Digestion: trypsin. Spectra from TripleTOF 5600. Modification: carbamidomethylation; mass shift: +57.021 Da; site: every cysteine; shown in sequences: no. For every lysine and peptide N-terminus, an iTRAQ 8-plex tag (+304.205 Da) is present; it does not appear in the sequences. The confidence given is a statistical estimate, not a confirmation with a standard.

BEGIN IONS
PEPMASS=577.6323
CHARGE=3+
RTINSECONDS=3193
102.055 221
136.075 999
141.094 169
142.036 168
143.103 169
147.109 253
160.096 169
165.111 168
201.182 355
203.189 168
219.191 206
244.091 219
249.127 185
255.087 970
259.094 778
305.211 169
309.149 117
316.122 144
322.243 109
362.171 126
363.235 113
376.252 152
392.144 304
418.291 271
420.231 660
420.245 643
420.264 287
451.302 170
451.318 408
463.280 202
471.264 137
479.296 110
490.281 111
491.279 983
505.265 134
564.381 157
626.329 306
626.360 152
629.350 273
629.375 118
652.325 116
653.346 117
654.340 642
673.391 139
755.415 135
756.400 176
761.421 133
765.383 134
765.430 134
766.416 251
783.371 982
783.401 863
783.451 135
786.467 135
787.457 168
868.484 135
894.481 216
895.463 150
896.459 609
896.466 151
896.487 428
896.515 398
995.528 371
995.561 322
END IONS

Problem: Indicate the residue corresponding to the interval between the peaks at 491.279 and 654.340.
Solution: A residue mass of 163.063, that of tyrosine (Y), matches the observed gap of 163.061.

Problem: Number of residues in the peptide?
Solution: Its length is 13 residues.

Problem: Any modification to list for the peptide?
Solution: No, none to report.

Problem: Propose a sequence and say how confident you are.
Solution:
1) DAYELVFEDAGVV	99%

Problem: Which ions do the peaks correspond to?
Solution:
420.245 b_1 +D
491.279 b_2 +A
654.340 b_3 +Y
783.371 b_4 +E
896.466 b_5 +L
995.528 b_6 +V
765.383 b_4-H2O
463.280 a_2
244.091 int(DAG)
392.144 int(FED)
505.265 int(YELV)
102.055 imm(E)
136.075 imm(Y)
305.211 intact tag

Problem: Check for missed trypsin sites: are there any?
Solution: Missed cleavages: none.

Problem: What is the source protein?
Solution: Uncharacterized protein (Ahy_A05g023774, A0A445D4G8), residues 189 to 201.

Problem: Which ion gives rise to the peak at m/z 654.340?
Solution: Peak m/z 654.340 -> b_3: the first 3 residues (DAY), charge 1+.

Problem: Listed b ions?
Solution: b1, b2, b3, b4, b5 and b6.